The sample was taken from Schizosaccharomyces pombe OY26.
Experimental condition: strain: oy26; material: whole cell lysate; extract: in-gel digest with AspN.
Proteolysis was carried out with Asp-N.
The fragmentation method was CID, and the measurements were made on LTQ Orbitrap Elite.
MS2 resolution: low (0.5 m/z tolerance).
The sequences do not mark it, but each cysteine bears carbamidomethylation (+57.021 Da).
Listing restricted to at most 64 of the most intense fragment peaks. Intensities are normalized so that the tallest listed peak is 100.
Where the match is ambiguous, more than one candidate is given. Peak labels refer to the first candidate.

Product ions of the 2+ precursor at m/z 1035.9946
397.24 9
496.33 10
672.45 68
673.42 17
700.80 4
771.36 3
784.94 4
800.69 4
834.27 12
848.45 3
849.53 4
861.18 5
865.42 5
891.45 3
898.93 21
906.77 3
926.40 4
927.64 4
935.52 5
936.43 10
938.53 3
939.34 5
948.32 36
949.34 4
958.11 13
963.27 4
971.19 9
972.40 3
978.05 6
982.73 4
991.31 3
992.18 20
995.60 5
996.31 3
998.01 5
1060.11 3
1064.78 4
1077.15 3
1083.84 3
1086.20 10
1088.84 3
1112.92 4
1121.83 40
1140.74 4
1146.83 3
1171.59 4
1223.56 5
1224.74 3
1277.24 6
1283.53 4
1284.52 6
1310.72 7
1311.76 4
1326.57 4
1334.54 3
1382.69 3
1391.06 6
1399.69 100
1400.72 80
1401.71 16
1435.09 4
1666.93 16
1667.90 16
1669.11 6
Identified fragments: {"672.45": "y7", "771.36": "y8", "1223.56": "y12", "1310.72": "y13", "848.45": "b8", "1399.69": "b13", "1666.93": "b16", "834.27": "b16^2", "948.32": "b18^2", "927.64": "b9-H2O", "1283.53": "b12-NH3", "1382.69": "b13-NH3", "673.42": "y7 isotope", "1224.74": "y12 isotope", "1311.76": "y13 isotope", "1400.72": "b13 isotope", "1667.90": "b16 isotope"}
Match: DIEQAGFSPSHMVPGIEVSA - highly likely
Mods: none
Molecular formula: C90H139N23O31S
Calculated mass: 2069.9728 Da
Mass error: +0.9 ppm
Bonds covered: 6 of 19
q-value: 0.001
Protein match: Catalase (cta1, P55306)
Location: 314-333
Species: Schizosaccharomyces pombe
Precursor neutral mass: 2069.975 Da
Order taken from the database: D1-F7, P9-M12, P14-I16, E17-V18, S19-A20